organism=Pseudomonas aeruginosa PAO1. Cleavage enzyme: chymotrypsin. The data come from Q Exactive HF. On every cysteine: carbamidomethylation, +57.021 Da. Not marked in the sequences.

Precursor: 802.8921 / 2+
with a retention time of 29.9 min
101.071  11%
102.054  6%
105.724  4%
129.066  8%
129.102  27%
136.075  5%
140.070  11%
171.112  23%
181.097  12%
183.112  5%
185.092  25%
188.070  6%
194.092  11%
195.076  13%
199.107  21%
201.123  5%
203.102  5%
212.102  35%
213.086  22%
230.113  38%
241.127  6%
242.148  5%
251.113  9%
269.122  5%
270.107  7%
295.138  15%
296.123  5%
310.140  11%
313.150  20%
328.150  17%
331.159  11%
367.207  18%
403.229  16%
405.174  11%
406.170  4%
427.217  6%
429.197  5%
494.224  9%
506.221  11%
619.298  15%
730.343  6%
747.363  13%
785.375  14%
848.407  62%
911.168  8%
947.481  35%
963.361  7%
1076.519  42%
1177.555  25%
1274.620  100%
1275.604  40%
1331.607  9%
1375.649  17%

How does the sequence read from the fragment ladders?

Precursor: m/z 802.8921; charge: 2+; neutral mass: 1603.770 Da.

y-ion series, C-terminus onward, starting at 19.018 (water plus a proton):
y? 405.174: +386.156 = residues left unassigned
y? 506.221: +101.047 = T
y? 619.298: +113.077 = L/I
y? 747.363: +128.065 = Q
y? 848.407: +101.044 = T
y? 947.481: +99.074 = V
y? 1076.519: +129.038 = E
y? 1177.555: +101.036 = T
y? 1274.620: +97.065 = P
y? 1375.649: +101.029 = T
Last y -> MH+ (whole peptide): 229.13 = a gap (could be K + T, in either order)

Take a proton (1.007) as the start and read the b series from the N-terminus:
b2 230.113: +229.106 = a gap (could be Q + T, in either order)
b3 331.159: +101.046 = T

These singly charged ions give only part of the sequence: [229.106]TPTEVTQLT[386.156]. Read L as L or I.

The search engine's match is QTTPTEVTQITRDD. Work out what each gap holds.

The gap of 229.106 is QT, calculated 229.106.
The gap of 386.156 is RDD, calculated 386.155.
Whole peptide: calculated 1603.769 Da, measured 1603.770.

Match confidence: 0.99
Peak annotations: 1274.620: y11 | 848.407: y7 | 1076.519: y9 | 230.113: b2 | 947.481: y8 | 212.102: b2-H2O | 185.092: internal-TT-H2O | 1177.555: y10 | 171.112: internal-TP-CO | 213.086: b2-NH3 | 199.107: internal-TP | 313.150: b3-H2O | 1375.649: y12 | 328.150: internal-PTE | 619.298: y5 | 747.363: y6 | 181.097: internal-TP-H2O | 331.159: b3 | 506.221: y4 | 310.140: internal-PTE-H2O | 405.174: y3 | 101.071: a1 | 427.217: internal-PTEV | 730.343: y6-NH3 | 102.054: imm. E | 183.112: internal-VT-H2O | 201.123: internal-VT | 203.102: internal-TT | 429.197: internal-TPTE | 242.148: internal-QI